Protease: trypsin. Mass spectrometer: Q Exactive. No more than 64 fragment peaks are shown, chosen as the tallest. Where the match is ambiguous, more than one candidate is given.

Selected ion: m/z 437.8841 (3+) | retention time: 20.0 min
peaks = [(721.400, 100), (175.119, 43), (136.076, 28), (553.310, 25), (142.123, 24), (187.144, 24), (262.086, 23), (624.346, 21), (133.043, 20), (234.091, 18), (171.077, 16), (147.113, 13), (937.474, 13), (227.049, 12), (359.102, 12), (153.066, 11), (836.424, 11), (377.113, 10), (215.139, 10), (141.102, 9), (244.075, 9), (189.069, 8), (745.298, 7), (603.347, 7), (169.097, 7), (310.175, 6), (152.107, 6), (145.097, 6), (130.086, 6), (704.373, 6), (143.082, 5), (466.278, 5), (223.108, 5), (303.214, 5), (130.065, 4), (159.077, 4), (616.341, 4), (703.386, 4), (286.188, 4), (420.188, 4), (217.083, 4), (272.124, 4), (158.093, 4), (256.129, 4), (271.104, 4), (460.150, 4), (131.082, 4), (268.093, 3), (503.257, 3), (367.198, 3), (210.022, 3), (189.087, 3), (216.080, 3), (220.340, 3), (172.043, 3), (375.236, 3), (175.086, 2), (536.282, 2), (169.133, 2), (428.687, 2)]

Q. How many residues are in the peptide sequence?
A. Peptide length = 11 residues.

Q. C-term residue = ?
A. Residue: arginine (R).

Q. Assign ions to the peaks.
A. y6 = 721.400 | y1 = 175.119 | immonium Y = 136.076 | y4 = 553.310 | a2 = 187.144 | int(TC[Carbamidomethyl]) = 262.086 | y5 = 624.346 | immonium C(cam) = 133.043 | int(TC[Carbamidomethyl]-CO) = 234.091 | y8 = 937.474 | int(C[Carbamidomethyl]TD-H2O) = 359.102 | y7 = 836.424 | int(C[Carbamidomethyl]TD) = 377.113 | b2 = 215.139 | int(PA-CO) = 141.102 | int(TC[Carbamidomethyl]-H2O) = 244.075 | int(PA) = 169.097 | y6-NH3 = 704.373 | y3 = 466.278 | y2 = 303.214 | int(AS) = 159.077 | y6-H2O = 703.386 | y2-NH3 = 286.188 | int(TD) = 217.083 | y1-NH3 = 158.093 | int(PAS) = 256.129 | int(AS-CO) = 131.082 | int(TD-CO) = 189.087 | y4-NH3 = 536.282

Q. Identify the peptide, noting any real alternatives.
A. ITC[Carbamidomethyl]TDPASYKR
Certainty: 0.99
Not ruled out: -

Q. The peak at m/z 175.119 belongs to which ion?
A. Assignment for m/z 175.119: y1, i.e. the last residue (R), charge 1+.

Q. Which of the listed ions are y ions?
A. y1, y2, y3, y4, y5, y6, y7 and y8.

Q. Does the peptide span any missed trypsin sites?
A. The number of missed sites is 1: after K10.